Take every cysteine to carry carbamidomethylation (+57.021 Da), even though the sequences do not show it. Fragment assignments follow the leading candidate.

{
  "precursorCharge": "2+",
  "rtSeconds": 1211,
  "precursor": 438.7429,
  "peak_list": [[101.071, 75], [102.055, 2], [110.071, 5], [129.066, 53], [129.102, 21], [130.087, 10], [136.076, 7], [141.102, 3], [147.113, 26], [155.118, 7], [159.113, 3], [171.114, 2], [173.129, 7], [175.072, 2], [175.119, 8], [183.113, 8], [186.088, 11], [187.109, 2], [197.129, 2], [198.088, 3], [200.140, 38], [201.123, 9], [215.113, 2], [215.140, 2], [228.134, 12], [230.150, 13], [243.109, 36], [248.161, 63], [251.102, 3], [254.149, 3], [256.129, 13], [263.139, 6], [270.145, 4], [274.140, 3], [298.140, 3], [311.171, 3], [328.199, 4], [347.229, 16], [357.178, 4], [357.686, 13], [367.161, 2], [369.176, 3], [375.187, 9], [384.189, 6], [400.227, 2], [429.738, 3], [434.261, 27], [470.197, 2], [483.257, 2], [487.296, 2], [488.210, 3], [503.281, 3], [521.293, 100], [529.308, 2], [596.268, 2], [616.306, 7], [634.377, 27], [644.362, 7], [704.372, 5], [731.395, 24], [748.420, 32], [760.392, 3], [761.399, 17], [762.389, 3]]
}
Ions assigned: 147.113 y1 +K; 248.161 y2 +T; 347.229 y3 +V; 434.261 y4 +S; 521.293 y5 +S; 634.377 y6 +I; 748.420 y7 +N; 129.066 b2 +GA; 243.109 b3 +N; 129.102 y1-H2O; 130.087 y1-NH3; 230.150 y2-H2O; 503.281 y5-H2O; 731.395 y7-NH3; 101.071 a2; 215.113 a3; 429.738 precursor-H2O 2+; 159.113 int(SV-CO); 173.129 int(IS-CO); 175.072 int(SS); 183.113 int(IS-H2O); 186.088 int(AN); 187.109 int(SV); 200.140 int(NI-CO); 201.123 int(IS); 228.134 int(NI); 256.129 int(SSV-H2O); 274.140 int(SSV); 375.187 int(SSVT)
Rank 1: GANISSVTK
ID confidence: 0.99
Molecular formula: C36H65N11O14
Calculated mass: 875.4712 Da
Matched intensity: 81%
Observed mass: 875.471 Da
Order not shown by the fragments: G1-A2

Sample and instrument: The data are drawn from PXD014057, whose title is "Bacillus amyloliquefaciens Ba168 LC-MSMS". Sample organism: Bacillus amyloliquefaciens. The sample: strain: Ba168 (CGMCC 6462); material: culture supernatant proteins; medium: inorganic nitrogen medium (glucose, ammonium sulfate); time: 72 h; extract: ammonium sulfate precipitate, tryptic digest. Cleavage enzyme: trypsin. Data acquired on Q Exactive.